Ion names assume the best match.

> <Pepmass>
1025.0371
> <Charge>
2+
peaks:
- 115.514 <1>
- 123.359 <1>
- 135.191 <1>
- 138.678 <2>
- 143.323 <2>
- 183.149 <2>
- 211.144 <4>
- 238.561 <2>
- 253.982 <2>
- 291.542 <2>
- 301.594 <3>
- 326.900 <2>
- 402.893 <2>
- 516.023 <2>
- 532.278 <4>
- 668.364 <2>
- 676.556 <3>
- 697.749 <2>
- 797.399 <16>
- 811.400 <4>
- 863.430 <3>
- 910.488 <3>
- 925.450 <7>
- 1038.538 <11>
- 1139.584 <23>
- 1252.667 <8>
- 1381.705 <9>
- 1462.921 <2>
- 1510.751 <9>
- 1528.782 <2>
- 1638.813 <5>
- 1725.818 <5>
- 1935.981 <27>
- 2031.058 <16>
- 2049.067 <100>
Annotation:
y4: 532.278
y8: 925.450
y9: 1038.538
y10: 1139.584
y12: 1381.705
y13: 1510.751
y14: 1638.813
y15: 1725.818
y15^2: 863.430
y17: 1935.981
b2: 211.144
b6: 668.364
b7: 797.399
b8: 910.488
b11: 1252.667
y14-NH3^2: 811.400
a2: 183.149
precursor: 2049.067
Likeliest peptide: IPLSQEEITLQGHAFEAR(+10), 99%
Modified residues: a heavy SILAC label on R18
Precursor mass error: +1.5 ppm
Intensity explained: 83%
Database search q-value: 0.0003
Protein match: Methylcrotonoyl-CoA carboxylase subunit alpha, mitochondrial (MCCC1, Q96RQ3)
Position in protein: 368-385
Taxon: Homo sapiens
Stretches of unproven order: G12-A14, F15-R18

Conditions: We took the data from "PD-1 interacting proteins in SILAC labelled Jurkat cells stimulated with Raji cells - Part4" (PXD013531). organism=Homo sapiens. Sample details: strain: Jurkat T cells with heavy-labelled Raji B cells; material: PD-1-OST affinity-purified complexes from cell lysate; extract: Strep-Tactin affinity purification. Proteolytic enzyme: trypsin. Which instrument? Orbitrap Fusion Lumos. Fragments with a clear isotope pattern were recalculated as singly charged ions.